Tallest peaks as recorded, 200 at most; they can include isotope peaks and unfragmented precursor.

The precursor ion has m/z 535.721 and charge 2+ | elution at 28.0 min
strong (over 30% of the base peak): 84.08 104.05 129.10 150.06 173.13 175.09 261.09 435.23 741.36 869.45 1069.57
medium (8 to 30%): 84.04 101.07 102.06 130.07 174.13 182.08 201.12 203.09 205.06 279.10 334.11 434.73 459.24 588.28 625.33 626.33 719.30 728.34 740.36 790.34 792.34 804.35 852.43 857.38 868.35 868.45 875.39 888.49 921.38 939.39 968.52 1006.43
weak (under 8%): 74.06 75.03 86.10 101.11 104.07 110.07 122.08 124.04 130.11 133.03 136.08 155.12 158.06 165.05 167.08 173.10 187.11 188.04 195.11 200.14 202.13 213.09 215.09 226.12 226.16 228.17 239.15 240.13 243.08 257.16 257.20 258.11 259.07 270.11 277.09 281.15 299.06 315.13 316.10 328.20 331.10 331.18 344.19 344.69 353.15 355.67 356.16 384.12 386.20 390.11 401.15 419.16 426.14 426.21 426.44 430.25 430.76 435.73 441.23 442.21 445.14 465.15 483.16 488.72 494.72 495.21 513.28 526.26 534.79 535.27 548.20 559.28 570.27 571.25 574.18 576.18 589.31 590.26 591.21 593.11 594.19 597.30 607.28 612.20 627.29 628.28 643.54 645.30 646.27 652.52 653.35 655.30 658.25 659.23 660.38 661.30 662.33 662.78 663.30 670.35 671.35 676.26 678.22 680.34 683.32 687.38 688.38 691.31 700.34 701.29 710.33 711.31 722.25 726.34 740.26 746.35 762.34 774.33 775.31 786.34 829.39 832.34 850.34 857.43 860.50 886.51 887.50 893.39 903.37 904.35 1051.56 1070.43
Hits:
1. MAKQEGM[+15.9949]EM [99%]
Modifications: oxidation on M7
Monoisotopic mass: 1069.4242 Da
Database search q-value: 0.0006
Species: Homo sapiens
Ions assigned: [(84.04, "immonium E-H2O"), (84.08, "immonium K-NH3"), (101.07, "immonium Q"), (101.11, "immonium K"), (102.06, "immonium E"), (104.05, "immonium M"), (150.06, "y1"), (175.09, "a2"), (203.09, "b2"), (261.09, "y2-H2O"), (279.10, "y2"), (315.13, "int QEG"), (316.10, "int EGM[+15.9949]-H2O"), (328.20, "int AKQ"), (331.18, "b3"), (334.11, "int EGM[+15.9949]"), (386.20, "int KQE"), (419.16, "y4-CH4SO"), (426.14, "y3"), (441.23, "b4-H2O"), (442.21, "b4-NH3"), (459.24, "b4"), (465.15, "y4-H2O"), (483.16, "y4"), (548.20, "y5-CH4SO"), (570.27, "b5-H2O"), (571.25, "b5-NH3"), (588.28, "b5"), (594.19, "y5-H2O"), (612.20, "y5"), (627.29, "b6-H2O"), (628.28, "b6-NH3"), (645.30, "b6"), (676.26, "y6-CH4SO"), (722.25, "y6-H2O"), (728.34, "b7-CH4SO"), (740.26, "y6"), (774.33, "b7-H2O"), (775.31, "b7-NH3"), (792.34, "b7"), (804.35, "y7-CH4SO"), (850.34, "y7-H2O"), (857.38, "b8-CH4SO"), (868.35, "y7"), (875.39, "y8-CH4SO"), (893.39, "a8"), (903.37, "b8-H2O"), (904.35, "b8-NH3"), (921.38, "b8"), (939.39, "y8"), (1070.43, "precursor")]
Apparently also in the isolation window: TVKDSRTVY (2+), giving y1 182.08, b2 201.12, y2 281.15, y5 625.33, b6 687.38, y6 740.36, y7 868.45, b8 887.50

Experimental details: Species listed for the study: Homo sapiens and Human immunodeficiency virus 1. Digestion protocol: none (no protease). Which instrument? Q Exactive HF.